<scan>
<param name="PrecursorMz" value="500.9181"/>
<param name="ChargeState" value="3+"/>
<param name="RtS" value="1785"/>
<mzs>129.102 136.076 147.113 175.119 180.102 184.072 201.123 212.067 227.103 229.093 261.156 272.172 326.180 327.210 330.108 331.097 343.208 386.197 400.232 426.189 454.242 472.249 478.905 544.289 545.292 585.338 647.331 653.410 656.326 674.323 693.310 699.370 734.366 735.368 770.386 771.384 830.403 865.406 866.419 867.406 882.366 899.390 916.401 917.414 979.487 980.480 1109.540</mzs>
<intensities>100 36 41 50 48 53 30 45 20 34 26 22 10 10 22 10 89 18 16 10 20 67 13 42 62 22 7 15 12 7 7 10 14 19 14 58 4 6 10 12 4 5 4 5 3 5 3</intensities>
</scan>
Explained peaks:
- 175.119: y1 +R
- 343.208: y3 +PA
- 472.249: y4 +E
- 585.338: y5 +I
- 699.370: y6 +N
- 201.123: b2 +LS
- 916.401: b9
- 326.180: y3-NH3
- 454.242: y4-H2O
- 899.390: b9-NH3
First choice: LSAQSNSNNIEPAR (high, 90%)
PTMs: none
Elemental formula: C60H101N21O24
Theoretical neutral mass: 1499.7328 Da
Intensity explained: 27%
Bonds covered: 6 of 13
From protein: E3 ubiquitin-protein ligase TRIP12 (Trip12, G5E870)
Position in protein: 1086-1099
Species: Mus musculus
Neutral mass: 1499.732 Da
Stretches of unproven order: L1-S2, A3-N8, P12-A13

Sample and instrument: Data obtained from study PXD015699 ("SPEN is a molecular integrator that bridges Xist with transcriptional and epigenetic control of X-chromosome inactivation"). The analysed material came from Mus musculus. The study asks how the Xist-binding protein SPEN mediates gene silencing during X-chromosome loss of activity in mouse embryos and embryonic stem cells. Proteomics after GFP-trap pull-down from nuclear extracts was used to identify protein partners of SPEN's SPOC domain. Recorded for this sample: material: nuclear extract; extract: GFP-trap immunoprecipitate. Protease for the digest: trypsin. Instrument: Q Exactive HF-X, HCD.